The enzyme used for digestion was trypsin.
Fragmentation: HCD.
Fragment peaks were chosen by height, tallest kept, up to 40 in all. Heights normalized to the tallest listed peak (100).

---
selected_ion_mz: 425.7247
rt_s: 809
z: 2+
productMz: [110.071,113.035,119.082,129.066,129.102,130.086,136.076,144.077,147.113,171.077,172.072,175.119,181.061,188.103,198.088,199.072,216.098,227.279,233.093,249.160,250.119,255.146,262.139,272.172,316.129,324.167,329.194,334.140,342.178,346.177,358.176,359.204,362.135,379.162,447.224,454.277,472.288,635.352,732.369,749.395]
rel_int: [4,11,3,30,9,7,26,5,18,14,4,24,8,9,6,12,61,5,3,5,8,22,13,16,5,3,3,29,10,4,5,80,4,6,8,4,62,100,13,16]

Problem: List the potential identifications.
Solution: TNYLSPR
Confidence: 0.99

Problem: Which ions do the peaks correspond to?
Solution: {"136.076": "immonium Y", "175.119": "y_1", "188.103": "a_2", "198.088": "b_2-H2O", "199.072": "b_2-NH3", "216.098": "b_2", "255.146": "y_2-NH3", "272.172": "y_2", "342.178": "y_3-NH3", "359.204": "y_3", "362.135": "b_3-NH3", "379.162": "b_3", "454.277": "y_4-H2O", "472.288": "y_4", "635.352": "y_5", "732.369": "y_6-NH3", "749.395": "y_6"}